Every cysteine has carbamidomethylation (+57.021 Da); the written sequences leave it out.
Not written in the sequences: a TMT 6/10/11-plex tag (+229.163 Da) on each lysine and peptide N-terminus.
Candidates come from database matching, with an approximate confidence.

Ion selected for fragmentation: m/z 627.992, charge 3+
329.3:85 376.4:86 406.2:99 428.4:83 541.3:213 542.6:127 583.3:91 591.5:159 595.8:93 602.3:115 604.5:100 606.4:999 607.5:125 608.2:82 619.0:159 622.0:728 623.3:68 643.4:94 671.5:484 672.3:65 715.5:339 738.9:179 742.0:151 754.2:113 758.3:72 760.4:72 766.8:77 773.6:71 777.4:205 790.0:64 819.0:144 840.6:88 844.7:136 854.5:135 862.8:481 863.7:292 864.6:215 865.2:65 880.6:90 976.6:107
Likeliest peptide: VAAAESMPLLLECAR, carrying a sodium ion in place of a proton (+21.982 Da) at an undetermined site - 35%
Neutral mass: 1880.954 Da
Identified fragments: b1 329.3, y3 406.2, b9-18(2+) 541.3, y10(2+) 606.4, p-18(3+) 622.0, b5 671.5, b5 M+1 672.3, b12(2+) 738.9, y13(2+) 742.0, b6 758.3, y14(2+) 777.4, b13(2+) 819.0, b14(2+) 854.5

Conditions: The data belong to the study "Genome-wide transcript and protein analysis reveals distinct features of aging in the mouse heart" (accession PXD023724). The sample derives from Mus musculus. Conditions of this sample: strain: Diversity Outbred; material: heart; mixed in run: 10 mice of ages 6, 12 and 18 months, both sexes. Protease: trypsin. Fragment spectra were generated by CID and measured on Orbitrap Fusion. Fragment m/z values are accurate only to about 0.5.